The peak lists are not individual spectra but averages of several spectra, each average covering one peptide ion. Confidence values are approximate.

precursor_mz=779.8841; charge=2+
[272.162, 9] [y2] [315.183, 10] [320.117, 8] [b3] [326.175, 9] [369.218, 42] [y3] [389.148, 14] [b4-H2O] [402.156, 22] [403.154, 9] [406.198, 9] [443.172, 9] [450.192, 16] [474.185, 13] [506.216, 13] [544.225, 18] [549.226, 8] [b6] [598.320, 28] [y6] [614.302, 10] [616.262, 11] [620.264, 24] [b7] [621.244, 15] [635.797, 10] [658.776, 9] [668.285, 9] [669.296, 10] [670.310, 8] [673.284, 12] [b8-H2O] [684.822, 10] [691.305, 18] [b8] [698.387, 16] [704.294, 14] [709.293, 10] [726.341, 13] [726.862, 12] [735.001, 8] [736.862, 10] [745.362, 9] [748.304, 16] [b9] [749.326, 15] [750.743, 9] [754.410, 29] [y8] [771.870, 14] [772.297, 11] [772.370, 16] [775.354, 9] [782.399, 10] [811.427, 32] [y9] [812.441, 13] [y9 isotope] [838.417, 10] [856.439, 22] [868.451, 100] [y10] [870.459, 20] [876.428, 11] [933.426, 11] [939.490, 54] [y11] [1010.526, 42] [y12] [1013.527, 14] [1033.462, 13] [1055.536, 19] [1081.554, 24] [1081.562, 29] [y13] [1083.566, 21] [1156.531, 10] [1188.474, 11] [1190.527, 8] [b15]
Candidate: FDGSAAAAGGGVASAPPR
Match probability: 99%
Mods: none
Molecular formula: C66H103N21O23
Theoretical neutral mass: 1557.7536 Da
Bond coverage: 10 of 17
Order not fixed by the main ion series: F1-G3, S4-A5, G11-V12, A13-A15, P17-R18

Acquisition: Source species: Zea mays. Fragmentation was done with CID.